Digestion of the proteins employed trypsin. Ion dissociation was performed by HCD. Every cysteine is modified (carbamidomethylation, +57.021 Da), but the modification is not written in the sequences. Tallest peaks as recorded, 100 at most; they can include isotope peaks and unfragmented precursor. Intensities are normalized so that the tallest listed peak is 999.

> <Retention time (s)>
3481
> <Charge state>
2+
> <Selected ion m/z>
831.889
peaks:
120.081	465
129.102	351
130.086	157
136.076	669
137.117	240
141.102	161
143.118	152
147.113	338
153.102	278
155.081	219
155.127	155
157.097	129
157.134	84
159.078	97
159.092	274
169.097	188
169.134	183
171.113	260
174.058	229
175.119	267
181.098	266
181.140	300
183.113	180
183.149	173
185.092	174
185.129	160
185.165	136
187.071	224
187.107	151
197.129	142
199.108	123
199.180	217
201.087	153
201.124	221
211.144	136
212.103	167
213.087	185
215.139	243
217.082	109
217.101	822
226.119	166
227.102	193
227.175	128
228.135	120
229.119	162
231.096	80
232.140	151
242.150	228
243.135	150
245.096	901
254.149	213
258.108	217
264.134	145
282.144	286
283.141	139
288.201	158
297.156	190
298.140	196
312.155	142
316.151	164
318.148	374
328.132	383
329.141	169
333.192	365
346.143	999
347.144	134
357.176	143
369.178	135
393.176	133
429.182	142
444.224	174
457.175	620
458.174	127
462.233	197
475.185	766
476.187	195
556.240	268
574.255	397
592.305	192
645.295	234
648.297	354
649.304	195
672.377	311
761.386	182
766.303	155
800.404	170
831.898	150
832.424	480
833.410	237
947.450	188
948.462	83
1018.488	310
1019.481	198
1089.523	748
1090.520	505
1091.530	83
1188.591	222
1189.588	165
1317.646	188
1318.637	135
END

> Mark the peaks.
- 147.113: y(1)+
- 333.192: y(2)+
- 462.233: y(3)+
- 648.297: y(5)+
- 761.386: y(6)+
- 947.450: y(8)+
- 1018.488: y(9)+
- 1089.523: y(10)+
- 1188.591: y(11)+
- 1317.646: y(12)+
- 174.058: b(1)+
- 245.096: b(2)+
- 346.143: b(3)+
- 475.185: b(4)+
- 574.255: b(5)+
- 645.295: b(6)+
- 129.102: y(1)-H2O+
- 130.086: y(1)-NH3+
- 444.224: y(3)-H2O+
- 328.132: b(3)-H2O+
- 457.175: b(4)-H2O+
- 556.240: b(5)-H2O+
- 217.101: a(2)+
- 318.148: a(3)+
- 143.118: internal VA-CO
- 157.134: internal AL-CO
- 159.078: internal AD-CO
- 171.113: internal VA
- 185.129: internal AL
- 187.071: internal AD
- 201.124: internal EV-CO
- 213.087: internal TE-H2O
- 229.119: internal EV
- 231.096: internal TE
- 242.150: internal VAA
- 258.108: internal AAD
- 357.176: internal VAAD
- 159.092: W immonium
- 347.144: b(3)+ 13C
- 458.174: b(4)-H2O+ 13C
- 476.187: b(4)+ 13C
- 649.304: y(5)+ 13C
- 1090.520: y(10)+ 13C
- 1091.530: y(10)+ 13C2
- 1189.588: y(11)+ 13C

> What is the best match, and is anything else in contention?
[+42.0106]-MATEVAADALGEEWK, high

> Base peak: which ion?
The peak at m/z 346.143 belongs to b(3)+, i.e. the first 3 residues (MAT), charge 1+.

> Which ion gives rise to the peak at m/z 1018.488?
The peak at m/z 1018.488 belongs to y(9)+, i.e. the last 9 residues (ADALGEEWK), charge 1+.

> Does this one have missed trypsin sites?
No.